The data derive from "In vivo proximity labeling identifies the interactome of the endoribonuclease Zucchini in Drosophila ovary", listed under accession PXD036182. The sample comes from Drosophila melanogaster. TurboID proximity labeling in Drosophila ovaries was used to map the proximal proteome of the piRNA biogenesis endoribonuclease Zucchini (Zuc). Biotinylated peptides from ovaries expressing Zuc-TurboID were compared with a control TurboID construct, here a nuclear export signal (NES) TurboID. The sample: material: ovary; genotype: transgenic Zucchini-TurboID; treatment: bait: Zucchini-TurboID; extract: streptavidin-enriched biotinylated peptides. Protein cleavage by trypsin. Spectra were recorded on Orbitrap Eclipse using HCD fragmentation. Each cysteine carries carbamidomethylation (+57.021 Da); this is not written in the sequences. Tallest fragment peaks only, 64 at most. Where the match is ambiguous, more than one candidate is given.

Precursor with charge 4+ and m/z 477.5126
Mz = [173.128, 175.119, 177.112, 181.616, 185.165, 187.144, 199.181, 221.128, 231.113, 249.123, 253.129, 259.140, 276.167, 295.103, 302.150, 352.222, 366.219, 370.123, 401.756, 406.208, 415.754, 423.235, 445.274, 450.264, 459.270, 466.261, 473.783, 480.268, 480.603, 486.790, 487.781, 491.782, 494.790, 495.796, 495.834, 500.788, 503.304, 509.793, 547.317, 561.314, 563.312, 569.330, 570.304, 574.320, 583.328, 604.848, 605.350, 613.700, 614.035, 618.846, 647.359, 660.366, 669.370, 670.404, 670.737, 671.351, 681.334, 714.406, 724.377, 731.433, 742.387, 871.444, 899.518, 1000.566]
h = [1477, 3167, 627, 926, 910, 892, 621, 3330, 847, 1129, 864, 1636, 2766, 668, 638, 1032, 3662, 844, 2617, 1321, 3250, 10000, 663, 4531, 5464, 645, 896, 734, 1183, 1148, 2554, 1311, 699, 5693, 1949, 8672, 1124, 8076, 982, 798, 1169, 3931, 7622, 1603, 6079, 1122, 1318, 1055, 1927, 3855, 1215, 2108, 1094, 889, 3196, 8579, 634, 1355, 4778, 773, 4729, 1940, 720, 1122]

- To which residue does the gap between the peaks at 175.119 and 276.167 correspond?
  A gap of 101.048 fits threonine (T), residue mass 101.048.

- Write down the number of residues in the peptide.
  16 residues.

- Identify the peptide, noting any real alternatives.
  RRTVAFVSTFATFFTR [near certain]

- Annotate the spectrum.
  y3 423.235; b9-H2O++ 500.788; y5 671.351; b9++ 509.793; y4 570.304; b10++ 583.328; b8++ 459.270; y6-H2O 724.377; y6 742.387; b8-H2O++ 450.264; b11++ 618.846; b6++ 366.219; internal-TF-CO 221.128; b7++ 415.754; y1 175.119; y2 276.167; b12-H2O++ 660.366; y7-H2O 871.444; y2-NH3 259.140; b10-H2O++ 574.320; b6-NH3 714.406; y3-NH3 406.208; internal-TF 249.123; b9-H2O 1000.566; b12++ 669.370; internal-TF-H2O 231.113; b6 731.433; b8-H2O 899.518

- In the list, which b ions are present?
  b6, b7, b8, b9, b10, b11 and b12.

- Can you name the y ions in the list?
  y1, y2, y3, y4, y5 and y6.

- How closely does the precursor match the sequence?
  By calculation the m/z is 477.5126, which means an error of 0.0 ppm.

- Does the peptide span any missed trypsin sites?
  2 missed, following R1 and R2.